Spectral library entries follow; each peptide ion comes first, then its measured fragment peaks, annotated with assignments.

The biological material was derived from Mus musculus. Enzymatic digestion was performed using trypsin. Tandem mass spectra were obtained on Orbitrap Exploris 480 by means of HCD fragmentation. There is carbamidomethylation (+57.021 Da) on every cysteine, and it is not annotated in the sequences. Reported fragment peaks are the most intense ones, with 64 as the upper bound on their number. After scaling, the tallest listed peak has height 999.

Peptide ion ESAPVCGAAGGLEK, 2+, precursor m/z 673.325
m/z 110.071: 82 | m/z 116.071: 49 | m/z 129.102: 144 y1-H2O | m/z 130.086: 55 y1-NH3 | m/z 133.043: 51 imm C(cam) | m/z 147.113: 140 y1 | m/z 169.097: 69 int. AP | m/z 169.133: 559 int. PV-CO |
m/z 171.076: 53 | m/z 171.149: 118 | m/z 175.119: 99 | m/z 181.061: 91 | m/z 189.087: 117 a2 | m/z 197.128: 242 int. PV | m/z 199.071: 235 b2-H2O | m/z 199.143: 61 |
m/z 217.082: 121 b2 | m/z 224.103: 75 | m/z 244.093: 101 | m/z 244.164: 48 | m/z 246.182: 42 | m/z 258.144: 65 y2-H2O | m/z 270.108: 97 b3-H2O | m/z 272.171: 463 |
m/z 276.155: 65 y2 | m/z 289.095: 48 int. CGA | m/z 315.130: 242 | m/z 341.218: 210 | m/z 357.158: 127 int. PVC | m/z 359.265: 43 | m/z 367.160: 54 b4-H2O | m/z 428.213: 192 |
m/z 430.303: 48 | m/z 431.708: 64 y9^2 | m/z 438.234: 61 | m/z 446.263: 63 y4 | m/z 466.231: 44 b5-H2O | m/z 485.212: 50 | m/z 503.282: 179 y5 | m/z 529.768: 493 y11^2 |
m/z 556.260: 56 | m/z 565.285: 77 y12^2 | m/z 574.319: 198 y6 | m/z 587.261: 44 | m/z 625.347: 46 | m/z 645.358: 88 y7 | m/z 656.357: 66 | m/z 670.300: 43 |
m/z 702.377: 465 y8 | m/z 716.299: 39 | m/z 755.389: 48 | m/z 756.410: 50 | m/z 783.379: 41 | m/z 845.384: 76 y9-NH3 | m/z 862.407: 999 y9 | m/z 885.434: 41 |
m/z 912.421: 49 | m/z 952.557: 90 | m/z 961.477: 281 y10 | m/z 1003.484: 92 | m/z 1058.529: 438 y11 | m/z 1075.464: 416 | m/z 1129.567: 55 y12 | m/z 1146.521: 48
Est. probability: 99%

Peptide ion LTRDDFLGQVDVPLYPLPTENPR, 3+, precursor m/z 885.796
m/z 120.081: 36 imm F | m/z 136.075: 167 imm Y | m/z 147.113: 21 | m/z 183.149: 261 int. PL-CO | m/z 186.087: 79 int. GQ | m/z 187.107: 23 int. VD-CO | m/z 199.180: 43 | m/z 211.144: 334 int. PL |
m/z 215.102: 26 int. VD | m/z 249.159: 70 int. LY-CO | m/z 260.197: 22 | m/z 261.123: 29 int. YP | m/z 272.171: 41 y2 | m/z 277.155: 44 int. LY | m/z 346.212: 23 | m/z 357.182: 109 y6^2 |
m/z 374.207: 111 int. PLY | m/z 383.155: 49 | m/z 386.214: 46 y3 | m/z 400.183: 44 int. GQVD | m/z 417.228: 21 | m/z 442.194: 22 int. PTEN | m/z 462.249: 39 y8^2 | m/z 468.248: 54 |
m/z 509.768: 21 | m/z 515.256: 27 y4 | m/z 523.767: 69 b9^2 | m/z 543.780: 76 y9^2 | m/z 573.301: 26 b10^2 | m/z 601.294: 71 b5 | m/z 616.304: 38 y5 | m/z 630.813: 69 b11^2 |
m/z 648.849: 24 y11^2 | m/z 696.334: 28 y6-NH3 | m/z 713.356: 418 y6 | m/z 748.362: 106 b6 | m/z 826.438: 73 y7 | m/z 833.451: 37 a7 | m/z 861.446: 199 b7 | m/z 906.470: 26 y8-NH3 |
m/z 918.466: 90 b8 | m/z 923.493: 999 y8 | m/z 933.445: 27 | m/z 1001.589: 25 | m/z 1039.535: 44 | m/z 1046.523: 144 b9 | m/z 1086.556: 202 y9 | m/z 1117.589: 23 |
m/z 1145.592: 35 b10 | m/z 1147.533: 28 | m/z 1188.622: 21 | m/z 1190.113: 31 | m/z 1199.638: 54 y10 | m/z 1260.620: 500 b11 | m/z 1296.693: 454 y11 | m/z 1359.691: 191 b12 |
m/z 1378.652: 25 | m/z 1510.795: 28 y13 | m/z 1541.821: 23 a14 | m/z 1545.680: 21 | m/z 1569.828: 32 b14 | m/z 1570.809: 33 | m/z 1704.898: 22 | m/z 1732.908: 26
Est. probability: 99%

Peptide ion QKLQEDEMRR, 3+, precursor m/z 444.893
m/z 110.071: 313 | m/z 112.087: 85 imm R-NH3 | m/z 115.086: 25 | m/z 128.081: 47 | m/z 129.066: 45 | m/z 129.102: 779 | m/z 130.087: 33 | m/z 131.118: 41 |
m/z 136.076: 99 | m/z 139.087: 32 | m/z 147.113: 45 | m/z 173.128: 26 | m/z 175.119: 287 y1 | m/z 195.110: 33 | m/z 222.124: 80 | m/z 223.108: 26 |
m/z 227.798: 39 | m/z 231.634: 262 y3^2 | m/z 239.115: 25 | m/z 239.150: 196 b2-H2O | m/z 240.133: 218 b2-NH3 | m/z 241.081: 28 | m/z 242.150: 64 int. LQ | m/z 270.181: 32 |
m/z 287.150: 71 y4-H2O^2 | m/z 288.203: 33 | m/z 296.155: 371 y4^2 | m/z 314.194: 39 y2-NH3 | m/z 335.206: 77 | m/z 351.167: 30 | m/z 353.218: 82 b3-NH3 | m/z 353.668: 167 y5^2 |
m/z 359.026: 35 | m/z 409.181: 50 y6-H2O^2 | m/z 418.189: 175 y6^2 | m/z 425.262: 33 | m/z 433.214: 70 | m/z 433.546: 77 | m/z 436.249: 62 | m/z 438.890: 547 precursor-H2O^3 |
m/z 462.259: 29 y3 | m/z 464.702: 70 | m/z 465.197: 43 | m/z 473.212: 137 y7-H2O^2 | m/z 473.707: 323 y7-NH3^2 | m/z 482.219: 416 y7^2 | m/z 487.702: 31 | m/z 521.241: 111 |
m/z 529.753: 29 y8-H2O^2 | m/z 530.248: 31 y8-NH3^2 | m/z 538.760: 999 y8^2 | m/z 543.756: 42 | m/z 574.276: 45 y4-NH3 | m/z 579.781: 27 b9^2 | m/z 591.301: 35 y4 | m/z 594.289: 29 y9-NH3^2 |
m/z 602.805: 96 y9^2 | m/z 689.304: 55 y5-NH3 | m/z 724.358: 49 b6-H2O | m/z 762.405: 26 | m/z 818.343: 77 y6-NH3 | m/z 920.410: 45 | m/z 929.374: 38 | m/z 946.399: 38 y7-NH3
Est. probability: 99%